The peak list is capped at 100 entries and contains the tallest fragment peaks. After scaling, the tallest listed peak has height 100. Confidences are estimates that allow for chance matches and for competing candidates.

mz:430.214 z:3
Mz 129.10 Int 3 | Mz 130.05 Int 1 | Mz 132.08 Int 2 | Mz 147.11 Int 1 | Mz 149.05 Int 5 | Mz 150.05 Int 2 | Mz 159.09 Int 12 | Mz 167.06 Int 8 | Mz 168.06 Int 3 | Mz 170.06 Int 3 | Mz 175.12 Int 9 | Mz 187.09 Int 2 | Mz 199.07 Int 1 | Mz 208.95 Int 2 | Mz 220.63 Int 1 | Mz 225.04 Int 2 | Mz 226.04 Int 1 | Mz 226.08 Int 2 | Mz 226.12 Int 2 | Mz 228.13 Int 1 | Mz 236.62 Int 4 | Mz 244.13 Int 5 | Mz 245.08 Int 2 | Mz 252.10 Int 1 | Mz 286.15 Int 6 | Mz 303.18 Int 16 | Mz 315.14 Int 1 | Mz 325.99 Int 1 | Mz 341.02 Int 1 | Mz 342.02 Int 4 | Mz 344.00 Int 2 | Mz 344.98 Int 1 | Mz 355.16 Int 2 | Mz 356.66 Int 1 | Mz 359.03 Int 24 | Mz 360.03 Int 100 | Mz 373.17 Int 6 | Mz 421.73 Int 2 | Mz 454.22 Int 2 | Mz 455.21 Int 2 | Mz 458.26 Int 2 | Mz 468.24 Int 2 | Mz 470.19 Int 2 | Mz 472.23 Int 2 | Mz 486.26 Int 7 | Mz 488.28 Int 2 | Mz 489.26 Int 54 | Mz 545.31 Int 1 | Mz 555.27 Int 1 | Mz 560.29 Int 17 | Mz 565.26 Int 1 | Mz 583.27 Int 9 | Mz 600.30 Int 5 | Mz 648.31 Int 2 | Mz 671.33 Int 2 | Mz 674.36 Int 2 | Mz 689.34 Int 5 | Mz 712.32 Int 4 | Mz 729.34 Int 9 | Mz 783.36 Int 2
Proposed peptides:
1) KDELNEAWQR (99%)
PTMs: none
Monoisotopic mass: 1287.6208 Da
Measured neutral mass: 1287.620 Da
Order taken from the database: K1-D2
Marked peaks: 175.12 [y(1) +R]; 303.18 [y(2) +Q]; 489.26 [y(3) +W]; 560.29 [y(4) +A]; 689.34 [y(5) +E]; 244.13 [b(2) +KD]; 373.17 [b(3) +E]; 187.09 [b(3) 2+]; 486.26 [b(4) +L]; 600.30 [b(5) +N]; 729.34 [b(6) +E]; 286.15 [y(2)-NH3]; 472.23 [y(3)-NH3]; 236.62 [y(3)-NH3 2+]; 226.12 [b(2)-H2O]; 355.16 [b(3)-H2O]; 468.24 [b(4)-H2O]; 583.27 [b(5)-NH3]; 712.32 [b(6)-NH3]; 356.66 [b(6)-NH3 2+]; 783.36 [b(7)-NH3]; 458.26 [a(4)]; 228.13 [internal-LN]; 245.08 [internal-DE]; 315.14 [internal-WQ]; 159.09 [imm W]

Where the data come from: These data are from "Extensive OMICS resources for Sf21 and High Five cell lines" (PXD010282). Species listed for the study: Spodoptera frugiperda and Trichoplusia ni. Experimental condition: strain: High Five; material: cells; extract: tryptic peptides, high pH reversed-phase prefractionated; method: MaxQuant Andromeda peak list, HCD FTMS. Peptides were generated by digestion with trypsin. Fragments with a clear isotope pattern were recalculated as singly charged ions.